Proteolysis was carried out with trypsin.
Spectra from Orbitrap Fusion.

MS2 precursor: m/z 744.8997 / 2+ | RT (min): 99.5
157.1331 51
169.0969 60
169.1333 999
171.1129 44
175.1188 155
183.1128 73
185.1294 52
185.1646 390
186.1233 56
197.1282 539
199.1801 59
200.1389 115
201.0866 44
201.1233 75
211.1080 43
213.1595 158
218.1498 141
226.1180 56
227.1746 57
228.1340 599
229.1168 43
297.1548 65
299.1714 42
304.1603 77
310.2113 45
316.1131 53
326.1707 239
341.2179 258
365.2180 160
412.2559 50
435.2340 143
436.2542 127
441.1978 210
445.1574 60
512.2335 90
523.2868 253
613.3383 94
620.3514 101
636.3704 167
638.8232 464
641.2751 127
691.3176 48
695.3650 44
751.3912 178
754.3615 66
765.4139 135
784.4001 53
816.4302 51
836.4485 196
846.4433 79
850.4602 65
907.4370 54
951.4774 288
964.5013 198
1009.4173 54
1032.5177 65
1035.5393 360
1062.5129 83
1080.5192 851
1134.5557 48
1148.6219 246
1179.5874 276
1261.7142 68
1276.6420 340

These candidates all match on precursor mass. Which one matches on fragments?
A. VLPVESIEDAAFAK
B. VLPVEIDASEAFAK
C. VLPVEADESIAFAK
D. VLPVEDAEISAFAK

D

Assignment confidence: almost certain, 99%
Annotated peaks: 169.1333 [internal PV-CO], 185.1646 [a2], 197.1282 [internal PV], 200.1389 [y2-H2O], 201.0866 [internal AE], 201.1233 [y2-NH3], 211.1080 [internal VE-H2O], 213.1595 [b2], 218.1498 [y2], 229.1168 [internal VE], 310.2113 [b3], 316.1131 [internal EDA], 326.1707 [internal PVE], 365.2180 [y3], 436.2542 [y4], 441.1978 [internal PVED], 445.1574 [internal EDAE], 512.2335 [internal PVEDA], 523.2868 [y5], 636.3704 [y6], 638.8232 [y12²⁺], 641.2751 [internal PVEDAE], 695.3650 [y13²⁺], 765.4139 [y7], 836.4485 [y8], 951.4774 [y9], 1035.5393 [b10-H2O], 1062.5129 [y10-H2O], 1080.5192 [y10], 1179.5874 [y11], 1276.6420 [y12]